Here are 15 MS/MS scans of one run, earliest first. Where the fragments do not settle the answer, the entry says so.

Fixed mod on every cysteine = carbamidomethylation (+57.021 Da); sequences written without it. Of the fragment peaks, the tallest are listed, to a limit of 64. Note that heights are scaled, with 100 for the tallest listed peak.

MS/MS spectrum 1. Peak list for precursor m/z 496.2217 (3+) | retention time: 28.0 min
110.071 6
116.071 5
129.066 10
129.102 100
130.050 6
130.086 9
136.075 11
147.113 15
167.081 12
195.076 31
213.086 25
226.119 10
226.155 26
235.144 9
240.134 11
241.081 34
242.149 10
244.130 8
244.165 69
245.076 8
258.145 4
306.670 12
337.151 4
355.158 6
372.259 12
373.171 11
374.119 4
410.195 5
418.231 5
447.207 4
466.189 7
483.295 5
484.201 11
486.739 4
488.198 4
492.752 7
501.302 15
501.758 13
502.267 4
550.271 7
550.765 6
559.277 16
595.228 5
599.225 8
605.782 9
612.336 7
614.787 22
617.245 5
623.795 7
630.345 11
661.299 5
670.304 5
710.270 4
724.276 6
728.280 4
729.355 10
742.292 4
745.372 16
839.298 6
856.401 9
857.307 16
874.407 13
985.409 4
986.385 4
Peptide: no reliable match

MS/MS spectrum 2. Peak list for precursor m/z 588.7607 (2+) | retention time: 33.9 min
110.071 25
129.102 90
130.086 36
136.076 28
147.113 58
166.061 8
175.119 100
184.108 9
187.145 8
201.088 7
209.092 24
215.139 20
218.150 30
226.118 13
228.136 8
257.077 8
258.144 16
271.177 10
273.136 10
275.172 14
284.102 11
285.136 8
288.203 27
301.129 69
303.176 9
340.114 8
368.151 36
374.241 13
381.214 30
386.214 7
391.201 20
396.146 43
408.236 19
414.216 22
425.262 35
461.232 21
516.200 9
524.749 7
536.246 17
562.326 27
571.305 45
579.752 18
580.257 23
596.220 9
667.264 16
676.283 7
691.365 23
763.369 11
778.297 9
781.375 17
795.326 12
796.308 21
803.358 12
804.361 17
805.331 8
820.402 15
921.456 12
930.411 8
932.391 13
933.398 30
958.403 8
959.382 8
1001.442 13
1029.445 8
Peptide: NKEEAAEYAK and an aluminium ion in place of three protons (+23.958 Da), position not fixed by the fragments 90%
Protein: Small ribosomal subunit protein eS6 (Rps6, P62754)
Assigned peaks:
147.113,y1
218.150,y2
381.214,y3
781.375,y7
396.146,b3
596.220,b5
667.264,b6
796.308,b7
959.382,b8
129.102,y1-18
130.086,y1-17
763.369,y7-18
226.118,b2-17
778.297,b7-18
368.151,a3
579.752,parent-18^2+
580.257,parent-17^2+
136.076,Imm-Y

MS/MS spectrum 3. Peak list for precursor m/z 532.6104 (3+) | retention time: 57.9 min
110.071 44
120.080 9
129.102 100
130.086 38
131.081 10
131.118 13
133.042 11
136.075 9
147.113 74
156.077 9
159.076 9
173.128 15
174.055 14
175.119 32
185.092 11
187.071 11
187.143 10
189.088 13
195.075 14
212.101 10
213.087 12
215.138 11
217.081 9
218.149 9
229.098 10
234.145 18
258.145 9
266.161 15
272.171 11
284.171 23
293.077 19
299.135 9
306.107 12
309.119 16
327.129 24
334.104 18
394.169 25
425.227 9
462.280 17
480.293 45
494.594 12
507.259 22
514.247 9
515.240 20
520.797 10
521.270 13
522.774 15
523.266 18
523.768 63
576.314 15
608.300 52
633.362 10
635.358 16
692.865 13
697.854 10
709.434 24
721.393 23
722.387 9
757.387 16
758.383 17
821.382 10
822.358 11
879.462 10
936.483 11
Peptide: NPDTQW[Dioxidation]ITKPVHK 85%
Chemical formula: C71H110N20O22
Precursor mass error: -0.6 ppm
Protein: Large ribosomal subunit protein eL15 (Rpl15, Q9CZM2)
Assigned peaks:
147.113,y1
284.171,y2
480.293,y4
709.434,y6
520.797,y8^2+
692.865,y11^2+
494.594,y12^3+
212.101,b2
327.129,b3
129.102,y1-18
130.086,y1-17
266.161,y2-18
462.280,y4-18
576.314,y9-17^2+
195.075,b2-17
309.119,b3-18
299.135,a3
110.071,Imm-H

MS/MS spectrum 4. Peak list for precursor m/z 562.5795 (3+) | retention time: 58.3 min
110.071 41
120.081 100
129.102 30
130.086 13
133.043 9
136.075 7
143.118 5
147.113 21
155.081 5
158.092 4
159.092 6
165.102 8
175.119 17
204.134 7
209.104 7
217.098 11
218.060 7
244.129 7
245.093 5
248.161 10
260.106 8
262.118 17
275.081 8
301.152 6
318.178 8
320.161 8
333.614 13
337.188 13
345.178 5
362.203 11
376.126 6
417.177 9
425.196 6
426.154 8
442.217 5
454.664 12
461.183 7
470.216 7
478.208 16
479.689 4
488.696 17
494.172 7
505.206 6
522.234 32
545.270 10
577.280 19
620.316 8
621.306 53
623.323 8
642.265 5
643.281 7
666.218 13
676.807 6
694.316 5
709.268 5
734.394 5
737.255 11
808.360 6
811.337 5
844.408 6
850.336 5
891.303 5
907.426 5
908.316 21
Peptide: FNAHGDANTIVCNTK and an aluminium ion in place of three protons (+23.958 Da), position not fixed by the fragments 90%
Protein: Galectin-1 (Lgals1, P16045)
Assigned peaks:
147.113,y1
248.161,y2
362.203,y3
522.234,y4
621.306,y5
734.394,y6
262.118,b2
470.216,b4
666.218,b6
333.614,b6^2+
737.255,b7
426.154,b8^2+
129.102,y1-18
130.086,y1-17
345.178,y3-17
505.206,y4-17
245.093,b2-17
442.217,a4
709.268,a7
209.104,internal AH
260.106,internal VC
275.081,internal CN
376.126,internal CNT
110.071,Imm-H
120.081,Imm-F
133.043,Imm-C(cam)

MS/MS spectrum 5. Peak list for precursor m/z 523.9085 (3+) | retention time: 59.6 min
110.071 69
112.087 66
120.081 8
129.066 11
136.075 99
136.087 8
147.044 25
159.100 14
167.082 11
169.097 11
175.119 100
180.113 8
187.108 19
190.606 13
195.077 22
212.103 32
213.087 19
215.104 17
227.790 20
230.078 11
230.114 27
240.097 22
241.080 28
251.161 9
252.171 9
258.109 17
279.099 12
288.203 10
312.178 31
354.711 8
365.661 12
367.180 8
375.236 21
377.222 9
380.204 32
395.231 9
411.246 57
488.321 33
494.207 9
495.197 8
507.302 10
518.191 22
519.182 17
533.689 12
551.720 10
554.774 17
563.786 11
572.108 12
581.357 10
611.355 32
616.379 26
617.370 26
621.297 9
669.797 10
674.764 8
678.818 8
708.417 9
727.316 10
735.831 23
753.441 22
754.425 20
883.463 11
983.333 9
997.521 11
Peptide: VDNDEN[Deamidated]EHQLSLR 60% / VDNDENEHQ[Deamidated]LSLR 30%
These differ only in where the modification sits.
Protein: Nucleophosmin (Npm1, Q61937)
Assigned peaks, taking the likeliest candidate:
175.119,y1
288.203,y2
375.236,y3
488.321,y4
616.379,y5
753.441,y6
377.222,y6^2+
997.521,y8
563.786,y9^2+
621.297,y10^2+
735.831,y12^2+
215.104,b2
554.774,y9-18^2+
669.797,y11-17^2+
727.316,y12-17^2+
187.108,a2
110.071,Imm-H
112.087,Imm-R-17

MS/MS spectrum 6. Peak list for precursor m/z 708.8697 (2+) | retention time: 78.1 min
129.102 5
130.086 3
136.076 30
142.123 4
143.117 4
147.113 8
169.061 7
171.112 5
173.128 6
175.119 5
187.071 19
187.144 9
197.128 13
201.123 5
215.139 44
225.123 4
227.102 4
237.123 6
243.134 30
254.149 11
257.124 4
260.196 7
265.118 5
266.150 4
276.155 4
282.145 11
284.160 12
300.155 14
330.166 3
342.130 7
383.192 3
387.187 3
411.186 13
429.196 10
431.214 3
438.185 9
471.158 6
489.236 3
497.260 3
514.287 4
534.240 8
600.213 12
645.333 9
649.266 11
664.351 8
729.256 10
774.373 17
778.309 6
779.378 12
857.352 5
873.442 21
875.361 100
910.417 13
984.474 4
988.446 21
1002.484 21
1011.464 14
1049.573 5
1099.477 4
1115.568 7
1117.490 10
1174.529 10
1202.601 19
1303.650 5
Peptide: ITSLEVENQ[Deamidated]NLR 45% / ITSLEVEN[Deamidated]QNLR 35% / ITSLEVENQN[Deamidated]LR 15%
These differ only in where the modification sits.
Protein: Elongation factor 1-delta (Eef1d, P57776)
Assigned peaks, taking the likeliest candidate:
175.119,y1
645.333,y5
774.373,y6
873.442,y7
1002.484,y8
1115.568,y9
1202.601,y10
1303.650,y11
215.139,b2
984.474,y8-18
197.128,b2-18
284.160,b3-18
187.144,a2
330.166,internal SLE
431.214,internal TSLE

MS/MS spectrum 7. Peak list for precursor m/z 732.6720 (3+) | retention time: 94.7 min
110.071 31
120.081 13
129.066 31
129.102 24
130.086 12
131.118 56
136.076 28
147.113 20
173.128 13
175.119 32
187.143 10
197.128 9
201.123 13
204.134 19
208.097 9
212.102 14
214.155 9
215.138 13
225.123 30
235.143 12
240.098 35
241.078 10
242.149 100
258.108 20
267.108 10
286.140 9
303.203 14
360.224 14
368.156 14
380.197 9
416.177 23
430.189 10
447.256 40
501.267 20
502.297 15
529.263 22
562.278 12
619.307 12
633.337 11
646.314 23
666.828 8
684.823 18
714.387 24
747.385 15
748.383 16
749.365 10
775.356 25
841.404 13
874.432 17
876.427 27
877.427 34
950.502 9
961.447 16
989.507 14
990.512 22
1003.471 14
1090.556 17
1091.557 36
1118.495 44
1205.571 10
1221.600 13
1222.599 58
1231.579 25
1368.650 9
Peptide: EQQEAIEHIDEVQ[Deamidated]NEIDR 98%
Chemical formula: C90H142N26O38
Precursor mass error: -1.7 ppm
Assigned peaks:
175.119,y1
646.314,y5
775.356,y6
874.432,y7
1003.471,y8
1118.495,y9
1231.579,y10
1368.650,y11
684.823,y11^2+
841.404,y14^2+
258.108,b2
961.447,y16-17^2+
240.098,b2-18
368.156,b3-18
110.071,Imm-H

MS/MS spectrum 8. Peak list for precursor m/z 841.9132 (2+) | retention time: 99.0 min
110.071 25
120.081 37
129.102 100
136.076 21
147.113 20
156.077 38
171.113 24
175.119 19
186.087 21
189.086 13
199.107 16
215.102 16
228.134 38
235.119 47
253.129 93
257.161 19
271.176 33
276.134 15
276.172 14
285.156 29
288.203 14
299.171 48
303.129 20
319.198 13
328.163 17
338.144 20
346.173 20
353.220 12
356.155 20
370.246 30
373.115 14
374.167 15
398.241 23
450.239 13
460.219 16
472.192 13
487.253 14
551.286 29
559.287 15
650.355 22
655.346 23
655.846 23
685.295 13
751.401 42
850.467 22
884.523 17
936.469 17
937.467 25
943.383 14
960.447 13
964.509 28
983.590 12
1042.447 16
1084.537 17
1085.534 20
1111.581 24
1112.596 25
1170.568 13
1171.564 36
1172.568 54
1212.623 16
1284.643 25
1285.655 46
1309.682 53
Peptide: FKPDCVNVEEVLPH 60%
Assigned peaks:
156.077,y1
253.129,y2
936.469,y8
276.172,b2
960.447,b8
235.119,y2-18
110.071,Imm-H
120.081,Imm-F

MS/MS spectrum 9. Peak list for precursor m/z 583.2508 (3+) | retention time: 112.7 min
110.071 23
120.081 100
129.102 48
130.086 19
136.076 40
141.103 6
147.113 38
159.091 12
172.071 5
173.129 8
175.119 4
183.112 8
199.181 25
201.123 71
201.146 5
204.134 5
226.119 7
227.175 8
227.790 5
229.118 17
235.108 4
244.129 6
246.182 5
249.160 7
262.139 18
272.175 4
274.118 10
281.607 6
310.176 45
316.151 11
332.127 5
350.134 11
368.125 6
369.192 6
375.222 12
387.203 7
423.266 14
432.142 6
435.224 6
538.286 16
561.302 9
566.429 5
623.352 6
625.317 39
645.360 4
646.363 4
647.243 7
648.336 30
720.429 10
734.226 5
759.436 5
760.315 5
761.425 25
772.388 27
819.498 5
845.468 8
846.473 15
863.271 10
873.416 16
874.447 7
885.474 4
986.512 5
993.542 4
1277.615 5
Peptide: DLISHDELFSDIYK and an iron(III) ion in place of three protons (+52.911 Da), position not fixed by the fragments 90%
Protein: Translationally-controlled tumor protein (Tpt1, P63028)
Assigned peaks:
147.113,y1
310.176,y2
423.266,y3
538.286,y4
625.317,y5
772.388,y6
885.474,y7
760.315,y12^2+
229.118,b2
734.226,b6
863.271,b7
432.142,b7^2+
129.102,y1-18
130.086,y1-17
201.123,a2
199.181,internal LI-28
227.175,internal LI
235.108,internal FS
316.151,internal SDI
350.134,internal FSD
110.071,Imm-H
120.081,Imm-F
136.076,Imm-Y

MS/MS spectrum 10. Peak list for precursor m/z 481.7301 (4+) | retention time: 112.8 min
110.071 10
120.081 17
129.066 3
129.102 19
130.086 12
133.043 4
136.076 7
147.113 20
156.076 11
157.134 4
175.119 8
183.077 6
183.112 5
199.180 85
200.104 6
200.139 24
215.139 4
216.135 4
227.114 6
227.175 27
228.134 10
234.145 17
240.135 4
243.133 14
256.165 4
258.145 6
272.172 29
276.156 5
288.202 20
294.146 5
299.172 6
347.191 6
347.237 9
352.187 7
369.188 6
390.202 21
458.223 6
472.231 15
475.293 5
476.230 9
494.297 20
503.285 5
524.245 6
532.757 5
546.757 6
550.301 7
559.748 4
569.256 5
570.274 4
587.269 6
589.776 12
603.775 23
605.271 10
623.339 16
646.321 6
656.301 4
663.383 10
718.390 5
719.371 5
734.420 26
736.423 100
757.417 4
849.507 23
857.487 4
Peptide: AQEQLATALQNLEEAEK with a calcium ion in place of two protons (+37.947 Da); the site is not settled 40%
Assigned peaks:
147.113,y1
276.156,y2
347.191,y3
476.230,y4
200.104,b2
129.102,y1-18
130.086,y1-17
258.145,y2-18
458.223,y4-18
183.077,b2-17

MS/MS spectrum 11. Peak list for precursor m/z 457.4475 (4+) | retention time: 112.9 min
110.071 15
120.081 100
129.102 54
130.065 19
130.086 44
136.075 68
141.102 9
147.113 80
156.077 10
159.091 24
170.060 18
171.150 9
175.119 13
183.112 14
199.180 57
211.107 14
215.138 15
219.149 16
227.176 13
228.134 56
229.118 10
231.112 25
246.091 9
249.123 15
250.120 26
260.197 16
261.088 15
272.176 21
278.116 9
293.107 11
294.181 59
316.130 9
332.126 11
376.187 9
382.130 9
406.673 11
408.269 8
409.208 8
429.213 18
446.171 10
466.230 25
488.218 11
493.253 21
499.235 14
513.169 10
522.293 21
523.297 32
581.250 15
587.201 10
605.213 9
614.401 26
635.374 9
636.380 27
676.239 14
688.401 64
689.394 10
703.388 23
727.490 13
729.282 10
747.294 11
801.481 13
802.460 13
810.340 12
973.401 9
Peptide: LNMEAINYMAADGDFK + an aluminium ion in place of three protons (+23.958 Da) (site open) 90%
Protein: Galectin-1 (Lgals1, P16045)
Assigned peaks:
147.113,y1
294.181,y2
409.208,y3
466.230,y4
605.213,y5
747.294,y7
228.134,b2
488.218,b4
129.102,y1-18
130.086,y1-17
587.201,y5-18
729.282,y7-18
211.107,b2-17
332.126,internal MEA
446.171,internal NMEA
120.081,Imm-F
136.075,Imm-Y

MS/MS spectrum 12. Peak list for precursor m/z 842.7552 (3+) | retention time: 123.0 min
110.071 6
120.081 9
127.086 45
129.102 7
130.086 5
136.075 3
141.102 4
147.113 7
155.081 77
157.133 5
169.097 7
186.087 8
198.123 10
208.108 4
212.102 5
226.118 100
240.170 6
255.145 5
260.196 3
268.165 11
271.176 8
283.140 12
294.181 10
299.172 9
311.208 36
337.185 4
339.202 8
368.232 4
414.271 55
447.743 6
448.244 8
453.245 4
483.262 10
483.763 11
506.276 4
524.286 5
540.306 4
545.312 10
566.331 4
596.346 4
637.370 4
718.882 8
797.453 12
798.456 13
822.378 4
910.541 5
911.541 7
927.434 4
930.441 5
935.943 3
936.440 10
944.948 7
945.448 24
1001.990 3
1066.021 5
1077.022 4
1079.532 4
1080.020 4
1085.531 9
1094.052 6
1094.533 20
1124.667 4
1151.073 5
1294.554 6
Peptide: GPAIGGALP[Oxidation]GISIQGPEGNLQMPGIK, carrying a calcium ion in place of two protons (+37.947 Da) at an undetermined site 20% / GPAIGGALPGISIQGPEGNLQM[Oxidation]PGIK + a calcium ion in place of two protons (+37.947 Da) (site open) 10% / GPAIGGALPGISIQGP[Oxidation]EGNLQMPGIK + a calcium ion in place of two protons (+37.947 Da) (site open) 10%
These differ only in where the modification sits.
Assigned peaks, taking the likeliest candidate:
147.113,y1
260.196,y2
414.271,y4
545.312,y5
337.185,y6^2+
945.448,y18^2+
1001.990,y19^2+
1066.021,y21^2+
1094.533,y22^2+
1151.073,y23^2+
155.081,b2
226.118,b3
339.202,b4
453.245,b6
524.286,b7
637.370,b8
129.102,y1-18
130.086,y1-17
936.440,y18-18^2+
1085.531,y22-18^2+
208.108,b3-18
506.276,b7-18
127.086,a2
198.123,a3
311.208,a4
141.102,internal PA-28
169.097,internal PA
186.087,internal QG
268.165,internal PGI
283.140,internal QGP
299.172,internal IQG

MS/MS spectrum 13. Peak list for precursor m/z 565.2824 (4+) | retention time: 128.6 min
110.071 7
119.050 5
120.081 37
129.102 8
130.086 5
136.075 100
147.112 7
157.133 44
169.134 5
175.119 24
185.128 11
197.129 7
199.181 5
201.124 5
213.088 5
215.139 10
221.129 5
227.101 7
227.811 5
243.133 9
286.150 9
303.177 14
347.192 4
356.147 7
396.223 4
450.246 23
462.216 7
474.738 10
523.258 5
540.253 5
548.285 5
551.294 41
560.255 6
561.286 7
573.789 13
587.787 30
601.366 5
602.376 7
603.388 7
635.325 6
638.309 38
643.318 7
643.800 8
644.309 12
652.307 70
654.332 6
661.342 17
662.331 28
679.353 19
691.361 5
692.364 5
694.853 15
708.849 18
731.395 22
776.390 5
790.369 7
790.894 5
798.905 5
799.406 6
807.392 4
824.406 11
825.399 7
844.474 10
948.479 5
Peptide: ALLELQLEPEELYQTFQR with a potassium ion in place of a proton (+37.956 Da) (unlocalised) 20% / ALLELQLEPEEIYQTFQR and a potassium ion in place of a proton (+37.956 Da), position not fixed by the fragments 20%
Leucine and isoleucine cannot be told apart here.
Assigned peaks, taking the likeliest candidate:
175.119,y1
303.177,y2
450.246,y3
551.294,y4
679.353,y5
185.128,b2
948.479,b8
286.150,y2-17
661.342,y5-18
662.331,y5-17
824.406,y6-18
157.133,a2
215.139,internal LE-28
227.101,internal EP
243.133,internal LE
356.147,internal EPE
120.081,Imm-F
136.075,Imm-Y

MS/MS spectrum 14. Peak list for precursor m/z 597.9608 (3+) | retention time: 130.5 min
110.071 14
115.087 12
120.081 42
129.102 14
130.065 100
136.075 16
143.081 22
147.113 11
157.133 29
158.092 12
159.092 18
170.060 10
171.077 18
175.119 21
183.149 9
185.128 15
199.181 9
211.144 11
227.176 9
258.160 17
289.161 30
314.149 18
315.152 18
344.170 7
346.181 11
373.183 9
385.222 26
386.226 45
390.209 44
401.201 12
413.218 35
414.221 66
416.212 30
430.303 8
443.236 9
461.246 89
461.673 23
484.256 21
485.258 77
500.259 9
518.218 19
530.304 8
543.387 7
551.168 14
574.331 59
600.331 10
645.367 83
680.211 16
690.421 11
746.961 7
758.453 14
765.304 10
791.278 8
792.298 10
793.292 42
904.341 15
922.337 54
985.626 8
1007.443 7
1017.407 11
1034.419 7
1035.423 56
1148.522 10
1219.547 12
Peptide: WVGGPEIELIAIATGGR + an iron(III) ion in place of three protons (+52.911 Da) (site open) 90%
Protein: T-complex protein 1 subunit epsilon (Cct5, P80316)
Assigned peaks:
175.119,y1
289.161,y3
390.209,y4
461.246,y5
574.331,y6
645.367,y7
758.453,y8
1034.419,b9
158.092,y1-17
373.183,y4-17
443.236,y5-18
258.160,a2
159.092,Imm-W

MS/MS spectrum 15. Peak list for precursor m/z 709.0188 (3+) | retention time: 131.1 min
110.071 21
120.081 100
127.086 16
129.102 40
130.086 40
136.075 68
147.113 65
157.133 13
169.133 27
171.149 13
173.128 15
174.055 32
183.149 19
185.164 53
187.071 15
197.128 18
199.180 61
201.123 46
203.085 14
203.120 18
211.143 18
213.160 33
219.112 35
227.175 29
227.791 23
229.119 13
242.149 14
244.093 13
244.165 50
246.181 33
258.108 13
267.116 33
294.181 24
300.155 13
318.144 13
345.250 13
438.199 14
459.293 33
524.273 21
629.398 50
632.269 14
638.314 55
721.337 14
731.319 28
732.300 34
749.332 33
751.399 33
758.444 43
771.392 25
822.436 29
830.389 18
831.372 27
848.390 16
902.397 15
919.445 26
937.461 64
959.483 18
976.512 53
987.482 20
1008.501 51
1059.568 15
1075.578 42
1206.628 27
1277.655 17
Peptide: YMNSGPVVAMVW[Dioxidation]EGLNVVK 90%
Chemical formula: C95H149N23O28S2
Precursor mass error: -1.8 ppm
Assigned peaks:
147.113,y1
246.181,y2
345.250,y3
173.128,y3^2+
459.293,y4
629.398,y6
758.444,y7
976.512,y8
1075.578,y9
1206.628,y10
1277.655,y11
749.332,b7
848.390,b8
919.445,b9
129.102,y1-18
130.086,y1-17
959.483,y8-17
731.319,b7-18
732.300,b7-17
830.389,b8-18
831.372,b8-17
902.397,b9-17
267.116,a2
721.337,a7
300.155,internal EGL
136.075,Imm-Y

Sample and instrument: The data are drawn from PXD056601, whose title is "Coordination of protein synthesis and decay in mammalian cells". Sampled organism(s): Mus musculus. Protein digestion was performed with trypsin. Instrument = Orbitrap Exploris 480; fragmentation = HCD.